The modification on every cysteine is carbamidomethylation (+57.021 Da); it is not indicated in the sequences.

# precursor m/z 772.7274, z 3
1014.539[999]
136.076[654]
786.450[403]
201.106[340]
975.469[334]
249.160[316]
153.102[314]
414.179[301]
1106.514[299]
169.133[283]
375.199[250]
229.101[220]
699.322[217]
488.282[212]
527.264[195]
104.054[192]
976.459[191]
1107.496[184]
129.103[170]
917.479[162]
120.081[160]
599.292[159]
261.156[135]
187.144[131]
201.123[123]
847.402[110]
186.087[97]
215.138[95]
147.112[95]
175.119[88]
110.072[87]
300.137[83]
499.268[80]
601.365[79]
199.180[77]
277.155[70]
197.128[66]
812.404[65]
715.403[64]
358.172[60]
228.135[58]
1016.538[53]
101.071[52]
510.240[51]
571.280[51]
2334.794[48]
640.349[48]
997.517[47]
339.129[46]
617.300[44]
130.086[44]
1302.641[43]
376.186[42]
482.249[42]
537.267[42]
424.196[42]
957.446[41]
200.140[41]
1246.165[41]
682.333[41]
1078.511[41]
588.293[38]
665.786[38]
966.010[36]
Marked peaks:
mz,ion
101.071,Q immonium
104.054,M immonium
110.072,H immonium
120.081,F immonium
129.103,y1-H2O
130.086,y1-NH3
136.076,Y immonium
147.112,y1
169.133,int. PV-CO
186.087,int. AN
197.128,int. PV
200.140,int. NI-CO
201.106,int. MP-CO
228.135,int. NI
229.101,int. MP
249.160,a2
261.156,y3
277.155,b2
300.137,int. PMA
358.172,y4-NH3
375.199,y4
414.179,int. PMAN
488.282,y5
527.264,int. PMANI
599.292,b6
601.365,y6
640.349,int. PMANII
682.333,b7-H2O
715.403,y7
786.450,y8
847.402,b8
917.479,y9
957.446,b9-H2O
975.469,b9
997.517,y10-NH3
1014.539,y10
1078.511,a10
1106.514,b10
1302.641,b12
First choice: YLGGAHTFQMPVPMANIINGGK, 99%
Error: +2.1 ppm | Cleavages seen: 14 of 21 | Protein match: Enolase (eno, A0AAE6M6D2) | Residues: 133-154 | Observed mass: 2315.160 Da

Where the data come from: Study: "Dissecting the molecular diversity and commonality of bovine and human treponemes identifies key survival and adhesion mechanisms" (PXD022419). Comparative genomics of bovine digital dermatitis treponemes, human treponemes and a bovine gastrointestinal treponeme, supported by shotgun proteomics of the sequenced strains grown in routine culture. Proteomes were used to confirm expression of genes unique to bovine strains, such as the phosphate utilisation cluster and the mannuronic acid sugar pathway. Experimental condition: material: cell pellet. Proteolysis was carried out with trypsin. For these measurements the instrument was Q Exactive.